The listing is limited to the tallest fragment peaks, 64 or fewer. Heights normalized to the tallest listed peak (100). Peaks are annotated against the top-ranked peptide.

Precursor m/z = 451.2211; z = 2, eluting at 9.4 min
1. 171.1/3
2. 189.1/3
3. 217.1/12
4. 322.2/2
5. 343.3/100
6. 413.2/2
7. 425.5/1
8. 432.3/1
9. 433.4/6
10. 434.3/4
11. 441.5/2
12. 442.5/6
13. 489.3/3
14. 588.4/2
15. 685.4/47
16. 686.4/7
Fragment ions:
489.3 y4
588.4 y5 +V
685.4 y6 +P
343.3 y6²⁺
217.1 b2 +TD
413.2 b4 +PV
189.1 a2
442.5 parent-H2O²⁺
686.4 y6 13C
Proposed sequence: TDPVNNNK
Probability correct: 0.90
Modified residues: none
Molecular formula: C36H60N12O15
Precursor mass error: -2.7 ppm
Explained intensity: 91%
Bond coverage: 3 of 7
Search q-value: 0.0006
Residues the ladder does not order: T1-D2, N5-K8

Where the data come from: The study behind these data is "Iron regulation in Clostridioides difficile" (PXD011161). Organism of origin: Clostridioides difficile 050-P50-2011. The sample: material: cells (cytoplasmic proteome); genotype: wild type; treatment: low iron; dose: 0.2 µM iron; time: exponential growth phase; medium: Clostridium difficile minimal medium (CDMM). Proteolysis: trypsin. The fragmentation method was CID, and the measurements were made on LTQ Orbitrap Elite. The fragment scans are low resolution (about ±0.5 m/z).